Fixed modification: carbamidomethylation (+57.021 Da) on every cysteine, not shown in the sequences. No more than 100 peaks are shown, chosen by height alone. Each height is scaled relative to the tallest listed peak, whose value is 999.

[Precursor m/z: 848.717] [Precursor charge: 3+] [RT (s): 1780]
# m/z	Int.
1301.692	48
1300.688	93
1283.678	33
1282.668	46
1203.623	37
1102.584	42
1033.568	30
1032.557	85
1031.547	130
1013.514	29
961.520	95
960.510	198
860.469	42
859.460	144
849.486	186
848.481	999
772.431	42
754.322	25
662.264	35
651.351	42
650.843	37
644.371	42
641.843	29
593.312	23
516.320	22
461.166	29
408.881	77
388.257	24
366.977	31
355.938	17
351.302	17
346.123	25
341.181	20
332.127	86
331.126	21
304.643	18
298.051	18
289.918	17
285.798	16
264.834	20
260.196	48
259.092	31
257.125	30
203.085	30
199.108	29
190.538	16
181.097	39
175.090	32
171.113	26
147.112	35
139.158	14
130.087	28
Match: MAEESSSSSSSSSPTAATSQQQQLK - 99%
Formula: C99H166N30O46S
Explained intensity: 52%
Backbone bonds with an ion: 15 of 24
Protein: Cullin-4B (CUL4B, Q13620)
Protein positions: 134-158
Taxon: Homo sapiens
Precursor neutral mass: 2543.129 Da
Stretches of unproven order: M1-A2
What each peak is: y1-NH3 (130.087), y1 (147.112), int PT-CO (171.113), a2 (175.090), int PT-H2O (181.097), int PT (199.108), b2 (203.085), int QQ (257.125), int EE (259.092), y2 (260.196), b3 (332.127), int PTAA (341.181), int EES (346.123), y3 (388.257), b4 (461.166), y4 (516.320), y11-H2O^2 (593.312), y12-H2O^2 (641.843), y5 (644.371), y12^2 (650.843), y6 (772.431), y7 (859.460), y7 iso1 (860.469), y8 (960.510), y8 iso1 (961.520), y9 (1031.547), y9 iso1 (1032.557), y9 iso2 (1033.568), y10 (1102.584), y11 (1203.623), y12-H2O (1282.668), y12-H2O iso1 (1283.678), y12 (1300.688), y12 iso1 (1301.692)

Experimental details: The origin of the sample is Homo sapiens. Proteins were subjected to digestion with trypsin. Fragmentation: HCD.